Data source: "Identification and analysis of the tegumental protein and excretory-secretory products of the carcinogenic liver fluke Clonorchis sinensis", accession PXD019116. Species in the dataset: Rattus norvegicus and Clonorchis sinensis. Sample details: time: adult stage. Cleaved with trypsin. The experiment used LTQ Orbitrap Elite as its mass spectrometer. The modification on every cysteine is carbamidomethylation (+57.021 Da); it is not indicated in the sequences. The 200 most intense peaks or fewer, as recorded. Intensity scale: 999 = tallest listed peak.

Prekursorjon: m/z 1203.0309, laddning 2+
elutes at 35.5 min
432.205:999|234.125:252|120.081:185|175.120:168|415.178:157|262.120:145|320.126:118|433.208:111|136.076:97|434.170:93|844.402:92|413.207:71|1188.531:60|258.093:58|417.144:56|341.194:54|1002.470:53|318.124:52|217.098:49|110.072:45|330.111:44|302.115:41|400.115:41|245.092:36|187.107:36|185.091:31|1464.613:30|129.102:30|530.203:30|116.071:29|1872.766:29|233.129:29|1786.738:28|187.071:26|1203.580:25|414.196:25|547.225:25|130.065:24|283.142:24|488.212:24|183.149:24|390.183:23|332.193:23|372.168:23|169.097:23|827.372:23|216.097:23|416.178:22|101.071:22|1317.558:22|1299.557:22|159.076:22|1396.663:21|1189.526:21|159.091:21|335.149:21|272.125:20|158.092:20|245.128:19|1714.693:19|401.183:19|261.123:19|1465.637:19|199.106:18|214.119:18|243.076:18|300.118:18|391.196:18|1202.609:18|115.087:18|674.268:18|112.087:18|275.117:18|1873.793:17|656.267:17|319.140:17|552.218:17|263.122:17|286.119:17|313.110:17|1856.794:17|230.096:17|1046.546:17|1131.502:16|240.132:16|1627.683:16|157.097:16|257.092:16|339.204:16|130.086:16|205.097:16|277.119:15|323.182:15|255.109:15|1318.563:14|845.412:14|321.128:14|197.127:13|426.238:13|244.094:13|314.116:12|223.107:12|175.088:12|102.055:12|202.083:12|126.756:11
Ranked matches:
- NFGDVSASYFEGEGTPSLDPCR - confident
Modified residues: only the fixed ones | Molecular formula: C103H149N27O38S | Theoretical neutral mass: 2404.0278 Da | Precursor error: +8.1 ppm | Bonds covered: 13 of 21 | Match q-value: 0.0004
Labelled peaks: immonium E at 102.055, immonium R-NH3 at 112.087, immonium F at 120.081, immonium Y at 136.076, PS-CO internal at 157.097, y1-NH3 at 158.092, SA internal at 159.076, VS-H2O internal at 169.097, y1 at 175.120, PS internal at 185.091, EG internal at 187.071, VS internal at 187.107, TP internal at 199.106, FG internal at 205.097, PC-CO internal at 230.096, a2 at 234.125, GEG internal at 244.094, b2-NH3 at 245.092, PC internal at 258.093, b2 at 262.120, b2 13C at 263.122, GDV internal at 272.125, FE internal at 277.119, b3-NH3 at 302.115, y2-NH3 at 318.124, b3 at 319.140, FGD internal at 320.126, FGD internal 13C at 321.128, y2 at 335.149, PSLD internal at 413.207, y3-H2O at 414.196, y3-NH3 at 415.178, y3-NH3 13C at 416.178, b4-NH3 at 417.144, y3 at 432.205, y3 13C at 433.208, b4 at 434.170, y4-NH3 at 530.203, y4 at 547.225, b7-NH3 at 674.268, y7-NH3 at 827.372, y7 at 844.402, y7 13C at 845.412, y9 at 1002.470, y10 at 1131.502, y11 at 1188.531, y11 13C at 1189.526, y12-H2O at 1299.557, y12 at 1317.558, y12 13C at 1318.563, y14 at 1627.683